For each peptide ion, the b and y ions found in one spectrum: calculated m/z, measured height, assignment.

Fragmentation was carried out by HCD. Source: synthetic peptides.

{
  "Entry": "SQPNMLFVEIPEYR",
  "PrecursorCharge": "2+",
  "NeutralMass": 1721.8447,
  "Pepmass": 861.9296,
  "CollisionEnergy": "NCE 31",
  "MZ": [175.1190,216.0979,313.1506,338.1823,427.1936,558.2341,564.2776,671.3181,677.3617,806.4043,905.4727,1046.4976,1052.5411,1165.6252,1296.6656,1410.7086,1507.7614],
  "I": [150,489,46,633,132,161,902,60,374,623,1000,168,981,529,487,23,479],
  "annotation": ["y1","b2","b3","y2","b4","b5","y4","b6","y5","y6","y7","b9","y8","y9","y10","y11","y12"]
}

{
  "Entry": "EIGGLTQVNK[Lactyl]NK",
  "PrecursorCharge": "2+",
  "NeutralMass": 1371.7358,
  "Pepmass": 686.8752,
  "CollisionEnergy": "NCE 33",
  "MZ": [147.1128,243.1339,261.1557,300.1554,357.1768,452.2484,461.2718,470.2609,575.3148,674.3832,802.4418,903.4894,1016.5735,1073.5950,1112.5946,1130.6165],
  "I": [239,196,240,57,155,127,365,67,606,743,453,1000,216,148,70,884],
  "annotation": ["y1","b2","y2","b3","b4","y7^2","y3","b5","y4","y5","y6","y7","y8","y9","b10","y10"]
}

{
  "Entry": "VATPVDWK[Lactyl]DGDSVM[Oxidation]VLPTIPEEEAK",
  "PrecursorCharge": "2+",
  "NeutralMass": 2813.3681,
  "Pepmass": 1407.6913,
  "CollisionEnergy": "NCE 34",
  "MZ": [147.1128,218.1499,702.3304,1013.5150],
  "I": [97,183,1000,485],
  "annotation": ["y1","y2","y6","y9"]
}

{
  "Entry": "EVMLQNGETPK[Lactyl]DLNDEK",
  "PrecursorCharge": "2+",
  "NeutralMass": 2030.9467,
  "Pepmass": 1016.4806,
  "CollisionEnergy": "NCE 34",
  "MZ": [147.1128,229.1183,276.1554,360.1588,473.2428,505.2253,618.3093,715.3444,733.3363,933.4524,1030.5051,1131.5529,1317.6168],
  "I": [185,1000,163,461,164,200,326,184,294,278,818,191,174],
  "annotation": ["y1","b2","y2","b3","b4","y4","y5","b6","y6","y7","y8","y9","y11"]
}

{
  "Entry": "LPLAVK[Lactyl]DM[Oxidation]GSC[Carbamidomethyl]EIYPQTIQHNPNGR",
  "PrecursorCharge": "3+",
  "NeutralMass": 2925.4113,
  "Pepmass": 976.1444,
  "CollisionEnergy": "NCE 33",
  "MZ": [175.1190,211.1441,324.2282,347.6726,395.2653,443.2361,478.7597,494.3337,518.7678,550.7864,557.2791,582.7971,631.3234,694.3380,694.4498,712.8551,769.3972,809.4767,822.3965,935.4806,956.5121,1013.5336,1036.5283,1100.5657,1164.5868,1261.6396,1424.7029,1537.7870],
  "I": [155,200,54,19,158,311,30,114,30,40,194,19,323,220,48,107,20,45,226,131,33,32,180,71,74,1000,253,43],
  "annotation": ["y1","b2","b3","y6^2","b4","y4","b8^2","b5","y9^2","b10^2","y5","y10^2","y11^2","y6","b6","y12^2","y13^2","b7","y7","y8","b8","b9","y9","b10","y10","y11","y12","y13"]
}

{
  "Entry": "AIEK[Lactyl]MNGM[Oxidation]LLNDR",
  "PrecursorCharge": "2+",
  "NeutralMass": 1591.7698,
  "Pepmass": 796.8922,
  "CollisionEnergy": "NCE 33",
  "MZ": [175.1190,185.1284,290.1459,314.1711,404.1888,514.2871,517.2729,630.3569,777.3923,834.4138],
  "I": [1000,899,261,312,790,606,482,395,96,697],
  "annotation": ["y1","b2","y2","b3","y3","b4","y4","y5","y6","y7"]
}

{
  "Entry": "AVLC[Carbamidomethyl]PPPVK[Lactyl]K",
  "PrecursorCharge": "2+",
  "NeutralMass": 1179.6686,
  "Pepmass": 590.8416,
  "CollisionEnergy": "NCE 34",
  "MZ": [147.1128,171.1128,284.1969,320.7050,347.2289,369.2314,446.2973,543.3501,640.4028,737.4556],
  "I": [26,263,169,75,73,173,12,159,420,1000],
  "annotation": ["y1","b2","b3","y5^2","y2","y6^2","y3","y4","y5","y6"]
}

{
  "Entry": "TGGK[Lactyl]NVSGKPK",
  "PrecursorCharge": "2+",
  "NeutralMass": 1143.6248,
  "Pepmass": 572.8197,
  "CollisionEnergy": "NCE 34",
  "MZ": [147.1128,159.0764,216.0979,244.1656,315.1663,416.2140,516.3140,615.3824],
  "I": [444,57,57,105,85,101,752,1000],
  "annotation": ["y1","b2","b3","y2","b6^2","b4","y5","y6"]
}

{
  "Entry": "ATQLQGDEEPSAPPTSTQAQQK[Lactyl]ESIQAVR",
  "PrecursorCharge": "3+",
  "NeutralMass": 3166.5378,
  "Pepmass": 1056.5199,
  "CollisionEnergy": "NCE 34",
  "MZ": [175.1190,274.1874,301.1506,345.2245,473.2831,673.3992,802.4418,971.0054,1002.5579,1130.6165,1227.5488,1258.6750,1329.7122,1457.7706,1558.8184,1645.8503],
  "I": [524,116,255,153,304,368,364,1000,284,230,108,268,296,141,102,123],
  "annotation": ["y1","y2","b3","y3","y4","y6","y7","y17^2","y8","y9","b12","y10","y11","y12","y13","y14"]
}

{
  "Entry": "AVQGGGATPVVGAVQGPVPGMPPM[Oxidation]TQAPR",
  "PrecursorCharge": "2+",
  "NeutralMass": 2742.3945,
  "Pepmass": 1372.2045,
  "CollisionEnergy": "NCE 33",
  "MZ": [171.1128,175.1190,272.1717,299.1714,343.2088,356.1928,413.2143,470.2358,471.2674,541.2729,572.3151,642.3206,816.4033,838.4418,913.4560,937.5101,994.5316,1065.5687,1101.5179,1164.6372,1198.5707,1394.6919,1451.7134,1579.7720,1806.8989],
  "I": [31,69,211,68,108,56,87,55,86,168,75,275,64,124,1000,101,65,56,46,48,797,132,235,164,106],
  "annotation": ["b2","y1","y2","b3","y3","b4","b5","b6","y4","b7","y5","b8","y7","b10","y8","b11","b12","b13","y10","b14","y11","y13","y14","y15","y18"]
}

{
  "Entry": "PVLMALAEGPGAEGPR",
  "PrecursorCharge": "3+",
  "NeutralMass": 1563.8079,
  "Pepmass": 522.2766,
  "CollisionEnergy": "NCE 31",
  "MZ": [165.1002,175.1190,197.1284,272.1717,310.2125,329.1932,342.1772,370.6879,435.2092,441.2530,458.2358,512.2901,529.2729,586.2944,625.3742,683.3471,696.4113,734.3848,740.3686,825.4539,869.4112,882.4753,940.4483],
  "I": [24,1000,198,187,278,498,727,107,14,128,258,528,245,627,249,405,93,28,464,36,137,54,42],
  "annotation": ["y3^2","y1","b2","y2","b3","y3","y7^2","y8^2","y9^2","b4","y4","b5","y5","y6","b6","y7","b7","y15^2","y8","b8","y9","b9","y10"]
}

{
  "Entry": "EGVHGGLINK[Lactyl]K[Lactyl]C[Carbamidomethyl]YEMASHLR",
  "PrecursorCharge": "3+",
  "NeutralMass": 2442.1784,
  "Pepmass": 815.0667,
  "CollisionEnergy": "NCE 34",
  "MZ": [175.1190,187.0713,212.1030,213.1346,256.6506,286.1397,288.2030,292.1692,357.6894,422.2107,423.1987,425.2619,480.2201,503.7424,512.2939,537.2416,539.2880,583.3311,639.3461,650.3256,714.3716,763.4097,843.4141,877.4526,1006.4775,1077.5687,1277.6848],
  "I": [391,60,31,21,21,47,208,27,41,88,176,164,40,46,392,176,136,472,51,418,745,400,773,360,1000,586,210],
  "annotation": ["y1","b2","b4^2","y3^2","y4^2","b3","y2","y5^2","y6^2","y7^2","b4","y3","b5","y8^2","y4","b6","b10^2","y5","b11^2","b7","y6","b8","y7","b9","y8","b10","b11"]
}